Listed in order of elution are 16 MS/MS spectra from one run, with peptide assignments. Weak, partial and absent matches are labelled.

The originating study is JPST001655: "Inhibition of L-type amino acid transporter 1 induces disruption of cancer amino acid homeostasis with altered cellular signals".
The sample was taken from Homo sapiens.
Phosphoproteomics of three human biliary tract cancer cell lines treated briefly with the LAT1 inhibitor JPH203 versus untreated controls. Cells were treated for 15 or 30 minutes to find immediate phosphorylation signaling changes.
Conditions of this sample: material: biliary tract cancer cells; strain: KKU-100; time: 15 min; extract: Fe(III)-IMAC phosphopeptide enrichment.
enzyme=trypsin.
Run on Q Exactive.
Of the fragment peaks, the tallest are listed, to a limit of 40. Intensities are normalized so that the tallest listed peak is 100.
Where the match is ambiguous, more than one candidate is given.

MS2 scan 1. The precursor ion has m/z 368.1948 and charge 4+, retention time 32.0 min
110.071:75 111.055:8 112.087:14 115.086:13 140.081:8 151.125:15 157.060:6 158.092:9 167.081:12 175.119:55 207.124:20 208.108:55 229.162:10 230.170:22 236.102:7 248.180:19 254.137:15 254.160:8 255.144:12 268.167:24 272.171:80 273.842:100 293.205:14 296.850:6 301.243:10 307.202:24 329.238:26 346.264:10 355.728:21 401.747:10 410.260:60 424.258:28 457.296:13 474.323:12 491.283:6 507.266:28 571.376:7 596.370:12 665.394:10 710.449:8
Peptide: (tmt)-VQRPHSS(ph)PPR (confidence 70%); or (tmt)-VQRPHS(ph)SPPR (confidence 25%)
Measured neutral mass: 1468.750 Da
Fragment ions (first sequence): 175.119 [y1 +R] | 272.171 [y2 +P] | 329.238 [b1 +(tmt)-V] | 457.296 [b2 +Q] | 307.202 [b3(2+) +R] | 710.449 [b4 +P] | 355.728 [b4(2+)] | 424.258 [b5(2+) +H] | 158.092 [y1-NH3] | 254.160 [y2-H2O] | 255.144 [y2-NH3] | 596.370 [b3-NH3] | 301.243 [a1] | 110.071 [H immonium] | 112.087 [R-NH3 immonium] | 230.170 [tag ion]

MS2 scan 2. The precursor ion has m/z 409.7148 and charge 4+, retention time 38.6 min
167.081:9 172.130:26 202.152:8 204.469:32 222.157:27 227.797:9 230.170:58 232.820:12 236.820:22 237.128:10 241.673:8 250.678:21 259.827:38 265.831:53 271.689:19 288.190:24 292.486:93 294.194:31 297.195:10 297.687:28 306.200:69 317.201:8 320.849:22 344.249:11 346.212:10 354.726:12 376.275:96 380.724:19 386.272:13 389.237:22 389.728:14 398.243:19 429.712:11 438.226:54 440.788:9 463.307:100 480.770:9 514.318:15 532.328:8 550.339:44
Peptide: (tmt)-RRS(ph)PS(ph)LSSK(tmt) (confidence 98%)
Formula: C57[13C]8H118N18[15N]2O24P2; Measured neutral mass: 1634.830 Da; Order not shown by the fragments: P4-L6
Fragment ions: 376.275 [y1 +K(tmt)] | 463.307 [y2 +S] | 550.339 [y3 +S] | 386.272 [b1 +(tmt)-R] | 271.689 [b2(2+) +R] | 237.128 [b3(3+) +S(ph)] | 532.328 [y3-H2O] | 306.200 [b3-H3PO4(2+)] | 354.726 [b4-H3PO4(2+)] | 438.226 [b5-H3PO4(2+)] | 230.170 [tag ion]

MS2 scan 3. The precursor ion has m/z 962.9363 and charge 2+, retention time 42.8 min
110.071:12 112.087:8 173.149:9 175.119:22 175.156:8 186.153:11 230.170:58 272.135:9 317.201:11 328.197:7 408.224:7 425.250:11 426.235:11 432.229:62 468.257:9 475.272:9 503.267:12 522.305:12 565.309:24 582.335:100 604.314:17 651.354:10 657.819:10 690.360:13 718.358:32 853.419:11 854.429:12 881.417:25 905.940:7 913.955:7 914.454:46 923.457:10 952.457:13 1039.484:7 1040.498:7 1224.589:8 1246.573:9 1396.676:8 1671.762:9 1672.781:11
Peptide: (tmt)-SDATNYASHS(ph)PPVNR (confidence 90%)
Formula: C75[13C]4H123N23[15N]O30P; Measured neutral mass: 1923.858 Da; Order not shown by the fragments: H9-S10, P11-N14
Fragment ions: 175.119 [y1 +R] | 582.335 [y5] | 317.201 [b1 +(tmt)-S] | 432.229 [b2 +D] | 503.267 [b3 +A] | 604.314 [b4 +T] | 718.358 [b5 +N] | 881.417 [b6 +Y] | 952.457 [b7 +A] | 1039.484 [b8 +S] | 272.135 [y2-NH3] | 468.257 [y4-NH3] | 565.309 [y5-NH3] | 651.354 [y6-H3PO4] | 475.272 [a3] | 690.360 [a5] | 853.419 [a6] | 913.955 [precursor-H3PO4(2+)] | 408.224 [internal PPVN] | 110.071 [H immonium] | 112.087 [R-NH3 immonium] | 230.170 [tag ion]

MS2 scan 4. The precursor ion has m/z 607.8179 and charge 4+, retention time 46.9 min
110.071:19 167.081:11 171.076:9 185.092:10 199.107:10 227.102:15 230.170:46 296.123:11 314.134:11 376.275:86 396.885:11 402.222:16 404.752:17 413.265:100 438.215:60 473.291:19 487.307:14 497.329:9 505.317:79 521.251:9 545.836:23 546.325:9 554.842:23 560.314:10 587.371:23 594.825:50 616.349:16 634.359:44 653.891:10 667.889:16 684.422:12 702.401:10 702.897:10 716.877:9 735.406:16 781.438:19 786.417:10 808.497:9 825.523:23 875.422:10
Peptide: (tmt)-RSRLT(ph)PVSPESSSTEEK(tmt) (confidence 85%); or (tmt)-RS(ph)RLTPVSPESSSTEEK(tmt) (confidence 10%)
Formula: C93[13C]8H173N26[15N]2O38P; Measured neutral mass: 2427.242 Da; Order not shown by the fragments: R1-V7, S8-E10
Fragment ions (first sequence): 376.275 [y1 +K(tmt)] | 505.317 [y2 +E] | 634.359 [y3 +E] | 735.406 [y4 +T] | 560.314 [b7(2+)] | 716.877 [b10(2+) +SPE] | 487.307 [y2-H2O] | 616.349 [y3-H2O] | 825.523 [b5-H3PO4] | 413.265 [b5-H3PO4(2+)] | 554.842 [b8-H3PO4(2+)] | 594.825 [b8-H2O(2+)] | 667.889 [b10-H3PO4(2+)] | 167.081 [internal SP-H2O] | 185.092 [internal SP] | 199.107 [internal PE-CO] | 227.102 [internal PE] | 296.123 [internal SPE-H2O] | 314.134 [internal SPE] | 230.170 [tag ion]

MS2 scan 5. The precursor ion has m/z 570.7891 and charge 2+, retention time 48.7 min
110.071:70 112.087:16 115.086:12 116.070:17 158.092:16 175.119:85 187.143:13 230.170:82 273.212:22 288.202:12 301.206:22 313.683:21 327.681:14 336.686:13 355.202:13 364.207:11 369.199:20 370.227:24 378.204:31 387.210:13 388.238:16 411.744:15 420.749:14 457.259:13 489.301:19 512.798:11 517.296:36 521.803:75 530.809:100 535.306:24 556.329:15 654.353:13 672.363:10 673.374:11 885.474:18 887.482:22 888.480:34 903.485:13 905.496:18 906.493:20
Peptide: (tmt)-ASFHT(ph)IR (confidence 50%); or (tmt)-AS(ph)FHTIR (confidence 40%)
Measured neutral mass: 1139.564 Da
Fragment ions (first sequence): 175.119 [y1 +R] | 288.202 [y2 +I] | 301.206 [b1 +(tmt)-A] | 388.238 [b2 +S] | 535.306 [b3 +F] | 672.363 [b4 +H] | 336.686 [b4(2+)] | 158.092 [y1-NH3] | 370.227 [b2-H2O] | 517.296 [b3-H2O] | 654.353 [b4-H2O] | 327.681 [b4-H2O(2+)] | 378.204 [b5-H3PO4(2+)] | 273.212 [a1] | 521.803 [precursor-H3PO4(2+)] | 110.071 [H immonium] | 112.087 [R-NH3 immonium] | 230.170 [tag ion]

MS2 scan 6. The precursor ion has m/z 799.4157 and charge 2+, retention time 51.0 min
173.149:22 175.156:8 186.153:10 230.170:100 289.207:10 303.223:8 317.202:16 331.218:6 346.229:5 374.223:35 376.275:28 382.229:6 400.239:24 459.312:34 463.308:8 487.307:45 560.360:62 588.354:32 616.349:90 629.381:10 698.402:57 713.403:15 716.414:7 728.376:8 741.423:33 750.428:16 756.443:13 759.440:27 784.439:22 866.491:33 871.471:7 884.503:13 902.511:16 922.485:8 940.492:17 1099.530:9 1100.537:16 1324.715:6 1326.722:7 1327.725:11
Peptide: (tmt)-SGLEPASS(ph)PSK(tmt) (confidence 99%)
Formula: C60[13C]8H115N14[15N]2O25P; Measured neutral mass: 1596.817 Da; Order not shown by the fragments: none
Fragment ions: 376.275 [y1 +K(tmt)] | 463.308 [y2 +S] | 560.360 [y3 +P] | 317.202 [b1 +(tmt)-S] | 374.223 [b2 +G] | 487.307 [b3 +L] | 616.349 [b4 +E] | 713.403 [b5 +P] | 784.439 [b6 +A] | 871.471 [b7 +S] | 629.381 [y4-H3PO4] | 716.414 [y5-H3PO4] | 884.503 [y7-H3PO4] | 940.492 [b8-H3PO4] | 289.207 [a1] | 346.229 [a2] | 459.312 [a3] | 588.354 [a4] | 756.443 [a6] | 750.428 [precursor-H3PO4(2+)] | 230.170 [tag ion]

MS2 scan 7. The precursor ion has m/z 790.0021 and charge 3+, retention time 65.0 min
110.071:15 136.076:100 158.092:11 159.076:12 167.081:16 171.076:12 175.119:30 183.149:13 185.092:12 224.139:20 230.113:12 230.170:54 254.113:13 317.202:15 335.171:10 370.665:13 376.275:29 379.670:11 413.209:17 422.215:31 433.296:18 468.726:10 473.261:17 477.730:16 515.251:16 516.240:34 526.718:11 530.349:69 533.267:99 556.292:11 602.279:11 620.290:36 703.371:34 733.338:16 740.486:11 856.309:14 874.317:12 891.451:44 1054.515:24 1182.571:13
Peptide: (tmt)-SSS(ph)M(ox)SS(ph)LTGAYTSGIPSSSR (confidence 25%); or (tmt)-SS(ph)SM(ox)SS(ph)LTGAYTSGIPSSSR (confidence 20%); or (tmt)-SSS(ph)M(ox)S(ph)SLTGAYTSGIPSSSR (confidence 15%); or (tmt)-SS(ph)SM(ox)S(ph)SLTGAYTSGIPSSSR (confidence 10%)
Measured neutral mass: 2366.984 Da
Fragment ions (first sequence): 175.119 [y1 +R] | 533.267 [y5] | 703.371 [y7 +GI] | 891.451 [y9 +TS] | 1054.515 [y10 +Y] | 1182.571 [y12 +GA] | 317.202 [b1 +(tmt)-S] | 158.092 [y1-NH3] | 515.251 [y5-H2O] | 516.240 [y5-NH3] | 620.290 [b4-H3PO4] | 874.317 [b6-H3PO4] | 159.076 [internal TG] | 167.081 [internal PS-H2O] | 185.092 [internal PS] | 230.113 [internal TGA] | 136.076 [Y immonium] | 230.170 [tag ion]

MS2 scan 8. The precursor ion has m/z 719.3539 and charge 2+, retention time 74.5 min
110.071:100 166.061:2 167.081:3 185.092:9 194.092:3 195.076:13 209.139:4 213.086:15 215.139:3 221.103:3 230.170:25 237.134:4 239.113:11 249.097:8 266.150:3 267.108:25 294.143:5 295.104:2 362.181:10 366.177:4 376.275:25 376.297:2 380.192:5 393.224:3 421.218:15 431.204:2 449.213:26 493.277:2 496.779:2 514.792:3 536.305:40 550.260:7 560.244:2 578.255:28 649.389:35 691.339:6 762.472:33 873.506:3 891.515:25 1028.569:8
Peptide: (ac)-S(ph)TVHEILC(cam)K(tmt) (confidence 75%); or (ac)-ST(ph)VHEILC(cam)K(tmt) (confidence 25%)
Measured neutral mass: 1436.693 Da
Fragment ions (first sequence): 376.275 [y1 +K(tmt)] | 536.305 [y2 +C(cam)] | 649.389 [y3 +L] | 762.472 [y4 +I] | 891.515 [y5 +E] | 1028.569 [y6 +H] | 514.792 [y6(2+)] | 873.506 [y5-H2O] | 213.086 [b2-H3PO4] | 449.213 [b4-H3PO4] | 578.255 [b5-H3PO4] | 691.339 [b6-H3PO4] | 209.139 [internal VH-CO] | 237.134 [internal VH] | 239.113 [internal HE-CO] | 249.097 [internal HE-H2O] | 267.108 [internal HE] | 362.181 [internal HEI-H2O] | 366.177 [internal VHE] | 380.192 [internal HEI] | 493.277 [internal HEIL] | 110.071 [H immonium] | 230.170 [tag ion]

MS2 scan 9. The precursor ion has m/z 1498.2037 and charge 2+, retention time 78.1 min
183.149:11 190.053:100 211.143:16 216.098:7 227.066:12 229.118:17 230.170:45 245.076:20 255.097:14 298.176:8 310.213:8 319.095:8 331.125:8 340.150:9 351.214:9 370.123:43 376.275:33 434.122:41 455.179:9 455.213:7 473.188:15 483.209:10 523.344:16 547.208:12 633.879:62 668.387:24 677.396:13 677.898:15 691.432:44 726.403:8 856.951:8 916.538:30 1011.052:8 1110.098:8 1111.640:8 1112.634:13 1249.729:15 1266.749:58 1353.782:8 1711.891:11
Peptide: (ac)-M(ox)EDLDQSPLVSSSDS(ph)PPRPQPAFK(tmt) (confidence 30%); or (ac)-M(ox)EDLDQSPLVSSS(ph)DSPPRPQPAFK(tmt) (confidence 30%); or (ac)-M(ox)EDLDQSPLVSS(ph)SDSPPRPQPAFK(tmt) (confidence 15%); or (ac)-M(ox)EDLDQSPLVS(ph)SSDSPPRPQPAFK(tmt) (confidence 10%)
Measured neutral mass: 2994.393 Da
Fragment ions (first sequence): 376.275 [y1 +K(tmt)] | 523.344 [y2 +F] | 691.432 [y4 +PA] | 916.538 [y6 +PQ] | 1266.749 [y9 +PPR] | 190.053 [b1 +(ac)-M(ox)] | 319.095 [b2 +E] | 434.122 [b3 +D] | 547.208 [b4 +L] | 1249.729 [y9-NH3] | 1711.891 [y14-H3PO4] | 1011.052 [y17-H3PO4(2+)] | 255.097 [b2-CH4SO] | 370.123 [b3-CH4SO] | 483.209 [b4-CH4SO] | 183.149 [internal PL-CO] | 211.143 [internal PL] | 216.098 [internal QS] | 227.066 [internal ED-H2O] | 229.118 [internal DL] | 245.076 [internal ED] | 298.176 [internal SPL] | 310.213 [internal PLV] | 331.125 [internal DQS] | 351.214 [internal PPR] | 473.188 [internal EDLD] | 230.170 [tag ion]

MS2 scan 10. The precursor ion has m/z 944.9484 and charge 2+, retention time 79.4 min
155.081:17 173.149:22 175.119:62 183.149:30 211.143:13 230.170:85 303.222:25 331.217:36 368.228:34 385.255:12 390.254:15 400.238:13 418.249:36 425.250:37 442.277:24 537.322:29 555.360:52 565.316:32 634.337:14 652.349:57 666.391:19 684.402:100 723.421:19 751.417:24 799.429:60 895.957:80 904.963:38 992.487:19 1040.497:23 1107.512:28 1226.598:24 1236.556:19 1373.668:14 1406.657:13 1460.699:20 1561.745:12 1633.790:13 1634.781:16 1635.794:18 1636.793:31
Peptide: (tmt)-TSFSVGS(ph)DDELGPIR (confidence 99%)
Formula: C75[13C]4H127N19[15N]O31P; Measured neutral mass: 1887.882 Da; Order not shown by the fragments: G6-D8, P13-I14
Fragment ions: 175.119 [y1 +R] | 385.255 [y3 +PI] | 442.277 [y4 +G] | 555.360 [y5 +L] | 684.402 [y6 +E] | 799.429 [y7 +D] | 331.217 [b1 +(tmt)-T] | 418.249 [b2 +S] | 565.316 [b3 +F] | 652.349 [b4 +S] | 751.417 [b5 +V] | 368.228 [y3-NH3] | 425.250 [y4-NH3] | 666.391 [y6-H2O] | 1040.497 [y10-H3PO4] | 1226.598 [y12-H3PO4] | 1373.668 [y13-H3PO4] | 1460.699 [y14-H3PO4] | 400.238 [b2-H2O] | 634.337 [b4-H2O] | 992.487 [b8-H3PO4] | 1107.512 [b9-H3PO4] | 1236.556 [b10-H3PO4] | 1406.657 [b12-H3PO4] | 303.222 [a1] | 390.254 [a2] | 537.322 [a3] | 723.421 [a5] | 895.957 [precursor-H3PO4(2+)] | 155.081 [internal GP] | 183.149 [internal PI-CO] | 211.143 [internal PI] | 230.170 [tag ion]

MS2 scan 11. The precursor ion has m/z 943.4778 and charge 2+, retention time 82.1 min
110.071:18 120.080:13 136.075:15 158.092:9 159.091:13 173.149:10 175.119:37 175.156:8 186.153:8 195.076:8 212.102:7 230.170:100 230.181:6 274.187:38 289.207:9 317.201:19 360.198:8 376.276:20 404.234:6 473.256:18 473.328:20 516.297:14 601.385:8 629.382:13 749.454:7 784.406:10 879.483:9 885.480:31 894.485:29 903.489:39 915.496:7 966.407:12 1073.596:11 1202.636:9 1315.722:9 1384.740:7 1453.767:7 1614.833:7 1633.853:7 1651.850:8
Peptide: (tmt)-SSS(ph)LESLQTAVAEVR (confidence 98%)
Formula: C73[13C]4H134N20[15N]O31P; Measured neutral mass: 1884.941 Da; Order not shown by the fragments: S6-E13
Fragment ions: 175.119 [y1 +R] | 274.187 [y2 +V] | 1073.596 [y10] | 1202.636 [y11 +E] | 1315.722 [y12 +L] | 317.201 [b1 +(tmt)-S] | 404.234 [b2 +S] | 158.092 [y1-NH3] | 1384.740 [y13-H3PO4] | 473.256 [b3-H3PO4] | 915.496 [b7-H3PO4] | 289.207 [a1] | 894.485 [precursor-H3PO4(2+)] | 230.170 [tag ion]

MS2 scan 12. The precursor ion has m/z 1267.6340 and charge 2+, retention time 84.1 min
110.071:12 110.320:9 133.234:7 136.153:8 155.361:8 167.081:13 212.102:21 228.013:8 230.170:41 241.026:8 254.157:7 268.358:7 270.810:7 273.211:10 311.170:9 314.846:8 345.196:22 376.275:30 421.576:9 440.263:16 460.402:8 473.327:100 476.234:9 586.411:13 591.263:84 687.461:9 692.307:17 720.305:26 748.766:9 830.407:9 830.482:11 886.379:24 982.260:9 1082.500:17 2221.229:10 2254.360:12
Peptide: (tmt)-DMDEPS(ph)PVPNVEEVTLPK(tmt) (confidence 99%)
Formula: C102[13C]8H179N22[15N]2O39PS; Measured neutral mass: 2533.253 Da; Order not shown by the fragments: P5-V14
Fragment ions: 376.275 [y1 +K(tmt)] | 473.327 [y2 +P] | 586.411 [y3 +L] | 687.461 [y4 +T] | 345.196 [b1 +(tmt)-D] | 476.234 [b2 +M] | 591.263 [b3 +D] | 720.305 [b4 +E] | 886.379 [b6-H3PO4] | 1082.500 [b8-H3PO4] | 692.307 [a4] | 212.102 [internal PN] | 311.170 [internal VPN] | 230.170 [tag ion]

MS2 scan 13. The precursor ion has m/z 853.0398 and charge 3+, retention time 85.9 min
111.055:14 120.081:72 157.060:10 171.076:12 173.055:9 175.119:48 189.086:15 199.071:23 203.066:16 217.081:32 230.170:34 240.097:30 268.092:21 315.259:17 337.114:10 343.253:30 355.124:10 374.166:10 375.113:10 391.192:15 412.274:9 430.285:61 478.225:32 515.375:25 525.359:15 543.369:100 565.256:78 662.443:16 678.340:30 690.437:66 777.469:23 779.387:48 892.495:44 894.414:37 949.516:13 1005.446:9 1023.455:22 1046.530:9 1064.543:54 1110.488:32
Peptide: (tmt)-LSLFSDGDSS(ph)ESEDTLSSSER (confidence 65%); or (tmt)-LSLFSDGDS(ph)SESEDTLSSSER (confidence 30%)
Measured neutral mass: 2556.098 Da
Fragment ions (first sequence): 175.119 [y1 +R] | 391.192 [y3 +SE] | 478.225 [y4 +S] | 565.256 [y5 +S] | 678.340 [y6 +L] | 779.387 [y7 +T] | 894.414 [y8 +D] | 1023.455 [y9 +E] | 1110.488 [y10 +S] | 343.253 [b1 +(tmt)-L] | 430.285 [b2 +S] | 543.369 [b3 +L] | 690.437 [b4 +F] | 777.469 [b5 +S] | 892.495 [b6 +D] | 949.516 [b7 +G] | 1064.543 [b8 +D] | 374.166 [y3-NH3] | 1005.446 [y9-H2O] | 412.274 [b2-H2O] | 525.359 [b3-H2O] | 1046.530 [b8-H2O] | 315.259 [a1] | 515.375 [a3] | 662.443 [a4] | 173.055 [internal DG] | 189.086 [internal ES-CO] | 199.071 [internal ES-H2O] | 203.066 [internal SD] | 217.081 [internal ES] | 375.113 [internal SDGD] | 120.081 [F immonium] | 230.170 [tag ion]

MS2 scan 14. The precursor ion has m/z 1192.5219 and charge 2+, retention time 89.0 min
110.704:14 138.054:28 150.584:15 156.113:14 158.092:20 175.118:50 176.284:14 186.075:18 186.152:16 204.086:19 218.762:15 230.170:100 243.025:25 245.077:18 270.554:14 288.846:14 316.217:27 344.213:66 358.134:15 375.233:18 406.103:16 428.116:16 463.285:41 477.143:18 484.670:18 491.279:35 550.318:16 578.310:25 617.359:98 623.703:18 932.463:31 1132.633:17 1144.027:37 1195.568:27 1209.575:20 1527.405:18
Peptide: (tmt)-NFSC(cam)GS(ph)VEFDEADLESLR (confidence 85%)
Formula: C95[13C]4H152N24[15N]O39PS; Measured neutral mass: 2383.029 Da; Order not shown by the fragments: C4-D10, E11-D13, L14-E15, S16-L17
Fragment ions: 175.118 [y1 +R] | 375.233 [y3 +SL] | 617.359 [y5 +LE] | 932.463 [y8 +EAD] | 344.213 [b1 +(tmt)-N] | 491.279 [b2 +F] | 578.310 [b3 +S] | 158.092 [y1-NH3] | 316.217 [a1] | 463.285 [a2] | 550.318 [a3] | 245.077 [internal DE] | 230.170 [tag ion]

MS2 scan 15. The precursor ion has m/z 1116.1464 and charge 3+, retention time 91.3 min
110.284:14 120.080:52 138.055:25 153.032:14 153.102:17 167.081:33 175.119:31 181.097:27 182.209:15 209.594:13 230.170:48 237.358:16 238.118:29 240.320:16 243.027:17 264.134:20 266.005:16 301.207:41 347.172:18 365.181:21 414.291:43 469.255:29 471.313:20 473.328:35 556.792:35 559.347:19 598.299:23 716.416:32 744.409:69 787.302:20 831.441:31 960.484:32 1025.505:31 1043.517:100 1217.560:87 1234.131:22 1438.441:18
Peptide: (tmt)-AIGSGESET(ph)PPST(ph)PTAQEPSSSGGFEFFR (confidence 50%); or (tmt)-AIGSGESET(ph)PPS(ph)TPTAQEPSSSGGFEFFR (confidence 20%); or (tmt)-AIGSGESET(ph)PPSTPT(ph)AQEPSSSGGFEFFR (confidence 15%)
Measured neutral mass: 3345.417 Da
Fragment ions (first sequence): 175.119 [y1 +R] | 469.255 [y3 +FF] | 598.299 [y4 +E] | 1217.560 [y11] | 301.207 [b1 +(tmt)-A] | 414.291 [b2 +I] | 471.313 [b3 +G] | 744.409 [b6 +SGE] | 831.441 [b7 +S] | 960.484 [b8 +E] | 1043.517 [b9-H3PO4] | 716.416 [a6] | 120.080 [F immonium] | 230.170 [tag ion]

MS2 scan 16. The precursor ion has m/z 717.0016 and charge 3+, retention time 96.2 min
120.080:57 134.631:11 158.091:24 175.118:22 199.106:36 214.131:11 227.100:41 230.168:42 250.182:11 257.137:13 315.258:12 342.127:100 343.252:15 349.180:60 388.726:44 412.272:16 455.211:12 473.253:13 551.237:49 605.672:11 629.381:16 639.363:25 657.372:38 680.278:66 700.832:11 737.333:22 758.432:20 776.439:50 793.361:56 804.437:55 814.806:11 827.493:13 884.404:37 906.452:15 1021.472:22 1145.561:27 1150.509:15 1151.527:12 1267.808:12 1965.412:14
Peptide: (tmt)-LS(ph)TGSFPEDLLESDSSR (confidence 80%); or (tmt)-LST(ph)GSFPEDLLESDSSR (confidence 20%)
Measured neutral mass: 2147.983 Da
Fragment ions (first sequence): 175.118 [y1 +R] | 349.180 [y3 +SS] | 551.237 [y5 +SD] | 680.278 [y6 +E] | 793.361 [y7 +L] | 906.452 [y8 +L] | 1021.472 [y9 +D] | 1150.509 [y10 +E] | 343.252 [b1 +(tmt)-L] | 158.091 [y1-NH3] | 412.272 [b2-H3PO4] | 657.372 [b5-H3PO4] | 737.333 [b5-H2O] | 804.437 [b6-H3PO4] | 884.404 [b6-H2O] | 1145.561 [b9-H3PO4] | 315.258 [a1] | 199.106 [internal PE-CO] | 227.100 [internal PE] | 342.127 [internal PED] | 455.211 [internal PEDL] | 120.080 [F immonium] | 230.168 [tag ion]